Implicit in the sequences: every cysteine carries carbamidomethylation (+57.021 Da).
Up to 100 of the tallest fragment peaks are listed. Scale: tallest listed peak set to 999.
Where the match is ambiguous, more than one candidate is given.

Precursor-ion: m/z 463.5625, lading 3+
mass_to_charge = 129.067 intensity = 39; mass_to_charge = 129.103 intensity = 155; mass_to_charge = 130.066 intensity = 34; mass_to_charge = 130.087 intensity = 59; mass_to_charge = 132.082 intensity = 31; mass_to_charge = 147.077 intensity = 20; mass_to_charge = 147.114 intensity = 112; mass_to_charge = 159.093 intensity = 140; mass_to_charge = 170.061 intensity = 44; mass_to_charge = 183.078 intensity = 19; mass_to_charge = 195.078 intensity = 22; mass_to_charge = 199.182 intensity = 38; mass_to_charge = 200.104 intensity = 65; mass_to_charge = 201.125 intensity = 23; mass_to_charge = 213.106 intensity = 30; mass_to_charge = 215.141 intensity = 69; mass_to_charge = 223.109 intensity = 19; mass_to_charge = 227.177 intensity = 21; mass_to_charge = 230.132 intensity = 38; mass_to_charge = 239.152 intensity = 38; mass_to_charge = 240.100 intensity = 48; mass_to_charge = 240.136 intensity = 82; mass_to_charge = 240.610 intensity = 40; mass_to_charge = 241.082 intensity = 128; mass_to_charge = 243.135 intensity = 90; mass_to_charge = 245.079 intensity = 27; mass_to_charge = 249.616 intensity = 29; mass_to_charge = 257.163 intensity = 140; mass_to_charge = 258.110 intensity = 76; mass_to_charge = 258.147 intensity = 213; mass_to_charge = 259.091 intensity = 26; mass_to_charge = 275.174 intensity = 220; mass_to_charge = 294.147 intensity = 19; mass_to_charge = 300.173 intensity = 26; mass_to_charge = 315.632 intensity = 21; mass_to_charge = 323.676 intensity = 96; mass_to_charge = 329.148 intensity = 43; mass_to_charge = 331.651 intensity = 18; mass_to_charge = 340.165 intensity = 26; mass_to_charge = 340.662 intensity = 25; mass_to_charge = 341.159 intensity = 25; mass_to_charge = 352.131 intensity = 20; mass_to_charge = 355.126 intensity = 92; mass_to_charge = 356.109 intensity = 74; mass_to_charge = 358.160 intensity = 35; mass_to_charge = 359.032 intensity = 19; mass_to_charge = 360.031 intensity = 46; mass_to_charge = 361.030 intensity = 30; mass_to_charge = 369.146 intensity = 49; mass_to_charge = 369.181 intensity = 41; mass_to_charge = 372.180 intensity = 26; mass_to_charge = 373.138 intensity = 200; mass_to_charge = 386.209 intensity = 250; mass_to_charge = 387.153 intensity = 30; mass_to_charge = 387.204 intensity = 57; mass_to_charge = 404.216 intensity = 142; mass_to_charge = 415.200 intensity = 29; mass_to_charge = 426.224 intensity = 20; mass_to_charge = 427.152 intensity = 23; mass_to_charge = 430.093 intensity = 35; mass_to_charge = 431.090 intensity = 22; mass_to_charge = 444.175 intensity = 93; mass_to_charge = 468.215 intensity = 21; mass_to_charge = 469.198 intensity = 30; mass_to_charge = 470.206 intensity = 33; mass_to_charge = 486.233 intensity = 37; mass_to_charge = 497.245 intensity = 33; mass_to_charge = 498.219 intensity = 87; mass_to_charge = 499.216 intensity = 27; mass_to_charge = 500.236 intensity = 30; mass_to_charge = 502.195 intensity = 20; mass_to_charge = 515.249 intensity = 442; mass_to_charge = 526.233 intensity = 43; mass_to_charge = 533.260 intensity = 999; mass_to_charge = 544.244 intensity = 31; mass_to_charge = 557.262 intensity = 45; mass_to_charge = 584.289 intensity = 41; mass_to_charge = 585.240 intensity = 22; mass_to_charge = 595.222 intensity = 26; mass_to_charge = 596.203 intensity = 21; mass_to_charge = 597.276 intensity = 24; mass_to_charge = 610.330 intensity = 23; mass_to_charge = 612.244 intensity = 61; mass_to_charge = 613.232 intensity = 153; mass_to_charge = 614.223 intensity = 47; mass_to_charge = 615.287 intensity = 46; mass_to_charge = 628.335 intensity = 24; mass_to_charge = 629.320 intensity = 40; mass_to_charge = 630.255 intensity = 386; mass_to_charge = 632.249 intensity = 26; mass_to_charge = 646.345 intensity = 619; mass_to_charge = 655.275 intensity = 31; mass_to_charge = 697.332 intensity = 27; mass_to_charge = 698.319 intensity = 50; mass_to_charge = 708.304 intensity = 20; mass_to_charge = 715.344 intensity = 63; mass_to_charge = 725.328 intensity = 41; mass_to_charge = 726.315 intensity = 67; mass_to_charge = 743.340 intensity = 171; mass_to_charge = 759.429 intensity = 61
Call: WAQEDLLEEQK, probability 0.99
Calculated monoisotopic mass: 1387.6620 Da | Protein: Transcriptional adapter 3 (TADA3, O75528) | Precursor neutral mass: 1387.666 Da
Fragment matches: y1-H2O = 129.10 | y1-NH3 = 130.09 | y1 = 147.11 | immonium W = 159.09 | int. LL-CO = 199.18 | int. AQ = 200.10 | int. LE-CO = 215.14 | int. LL = 227.18 | a2 = 230.13 | int. QE-H2O = 240.10 | int. LE = 243.14 | int. ED = 245.08 | y2-H2O = 257.16 | int. QE = 258.11 | y2-NH3 = 258.15 | y2 = 275.17 | y5++ = 323.68 | int. AQE = 329.15 | int. QED-H2O = 355.13 | int. EDL = 358.16 | int. LEE = 372.18 | int. QED = 373.14 | y3-H2O = 386.21 | int. EEQ = 387.15 | y3 = 404.22 | int. AQED = 444.18 | int. LEEQ = 500.24 | y4-H2O = 515.25 | y4 = 533.26 | b5-H2O = 612.24 | b5-NH3 = 613.23 | y5-H2O = 628.34 | y5-NH3 = 629.32 | b5 = 630.26 | y5 = 646.35 | a6 = 715.34 | b6-H2O = 725.33 | b6-NH3 = 726.32 | b6 = 743.34 | y6 = 759.43

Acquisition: Sample source (organism): Homo sapiens. Digestion: trypsin. Fragmented using HCD.